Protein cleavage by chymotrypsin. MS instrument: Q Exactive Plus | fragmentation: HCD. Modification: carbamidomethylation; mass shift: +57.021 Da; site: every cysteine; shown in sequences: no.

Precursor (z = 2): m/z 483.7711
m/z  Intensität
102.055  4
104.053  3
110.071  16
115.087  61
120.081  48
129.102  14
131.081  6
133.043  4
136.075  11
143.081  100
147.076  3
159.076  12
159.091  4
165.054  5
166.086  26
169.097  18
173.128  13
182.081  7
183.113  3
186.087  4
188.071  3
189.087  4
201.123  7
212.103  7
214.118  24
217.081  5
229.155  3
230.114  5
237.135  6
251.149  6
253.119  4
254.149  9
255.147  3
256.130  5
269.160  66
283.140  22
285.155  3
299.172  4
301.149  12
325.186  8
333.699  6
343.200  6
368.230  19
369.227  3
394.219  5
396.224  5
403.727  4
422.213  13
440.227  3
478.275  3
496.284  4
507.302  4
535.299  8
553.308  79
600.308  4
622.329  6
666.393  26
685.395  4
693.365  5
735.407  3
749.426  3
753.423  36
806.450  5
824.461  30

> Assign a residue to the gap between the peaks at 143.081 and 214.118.
The interval measures 71.037 and matches alanine (A), residue mass 71.037.

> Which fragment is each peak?
  110.071 Imm-H
  115.087 a2+
  131.081 int(AS-CO)
  143.081 b2+
  159.076 int(AS)
  173.128 int(SI-CO)
  183.113 int(SI-H2O)
  186.087 int(GQ)
  201.123 int(SI)
  212.103 int(AAS-H2O)
  214.118 b3+
  230.114 int(AAS)
  237.135 int(VH)
  251.149 y2-H2O+
  269.160 y2+
  283.140 b4-H2O+
  285.155 int(GQV)
  299.172 int(IGQ)
  301.149 b4+
  325.186 y6-NH3++
  333.699 y6++
  368.230 y3+
  396.224 b5-H2O+
  403.727 y8-H2O++
  422.213 int(GQVH)
  478.275 y4-H2O+
  496.284 y4+
  553.308 y5+
  666.393 y6+
  735.407 y7-H2O+
  753.423 y7+
  806.450 y8-H2O+
  824.461 y8+

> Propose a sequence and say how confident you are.
1. AAASIGQVHL, probability 0.99

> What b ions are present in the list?
b2, b3 and b4.